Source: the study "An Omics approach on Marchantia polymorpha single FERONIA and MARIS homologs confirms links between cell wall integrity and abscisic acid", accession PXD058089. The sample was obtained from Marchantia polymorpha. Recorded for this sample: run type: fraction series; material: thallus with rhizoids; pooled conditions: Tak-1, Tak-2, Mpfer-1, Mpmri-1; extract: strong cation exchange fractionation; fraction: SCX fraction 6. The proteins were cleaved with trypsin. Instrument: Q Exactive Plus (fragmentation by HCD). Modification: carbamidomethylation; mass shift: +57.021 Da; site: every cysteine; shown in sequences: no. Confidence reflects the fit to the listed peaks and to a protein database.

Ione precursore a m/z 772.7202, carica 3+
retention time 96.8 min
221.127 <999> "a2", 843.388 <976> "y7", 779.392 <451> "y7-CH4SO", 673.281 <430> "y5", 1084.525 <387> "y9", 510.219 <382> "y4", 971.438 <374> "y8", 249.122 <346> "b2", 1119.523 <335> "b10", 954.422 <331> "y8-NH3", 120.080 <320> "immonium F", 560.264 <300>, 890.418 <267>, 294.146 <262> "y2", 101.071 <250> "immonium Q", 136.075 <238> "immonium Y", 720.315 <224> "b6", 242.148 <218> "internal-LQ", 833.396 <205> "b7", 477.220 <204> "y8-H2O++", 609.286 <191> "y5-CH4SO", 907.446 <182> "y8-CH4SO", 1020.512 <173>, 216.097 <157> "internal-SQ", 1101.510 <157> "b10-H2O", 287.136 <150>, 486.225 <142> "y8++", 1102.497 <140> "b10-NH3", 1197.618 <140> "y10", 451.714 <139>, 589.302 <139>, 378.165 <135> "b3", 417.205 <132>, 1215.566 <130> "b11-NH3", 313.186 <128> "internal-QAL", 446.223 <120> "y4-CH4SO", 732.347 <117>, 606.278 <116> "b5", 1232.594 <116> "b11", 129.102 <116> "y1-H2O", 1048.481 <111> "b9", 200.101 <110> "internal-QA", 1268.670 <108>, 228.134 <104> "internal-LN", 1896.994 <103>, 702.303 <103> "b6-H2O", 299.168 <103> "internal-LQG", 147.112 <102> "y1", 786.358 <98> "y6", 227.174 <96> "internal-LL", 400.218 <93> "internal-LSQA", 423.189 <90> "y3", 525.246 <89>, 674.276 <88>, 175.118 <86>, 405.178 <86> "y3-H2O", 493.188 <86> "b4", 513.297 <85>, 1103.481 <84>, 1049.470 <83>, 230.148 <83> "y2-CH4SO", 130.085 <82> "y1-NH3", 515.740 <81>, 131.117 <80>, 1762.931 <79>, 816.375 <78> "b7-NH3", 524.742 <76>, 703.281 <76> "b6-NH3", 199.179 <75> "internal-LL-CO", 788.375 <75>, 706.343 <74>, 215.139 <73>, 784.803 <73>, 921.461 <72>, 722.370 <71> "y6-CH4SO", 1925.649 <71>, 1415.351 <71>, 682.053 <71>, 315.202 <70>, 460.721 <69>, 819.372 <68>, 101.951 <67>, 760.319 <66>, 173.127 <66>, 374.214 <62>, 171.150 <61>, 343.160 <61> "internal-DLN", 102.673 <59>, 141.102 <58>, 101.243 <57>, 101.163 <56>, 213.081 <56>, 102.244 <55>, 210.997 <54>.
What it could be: {"TFEDLNLSQALLQGLYSEM[+15.9949]K": 0.99}
Matched intensity: 73% | Backbone bonds with an ion: 17 of 19 | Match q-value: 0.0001 | Order taken from the database: T1-F2, S8-Q9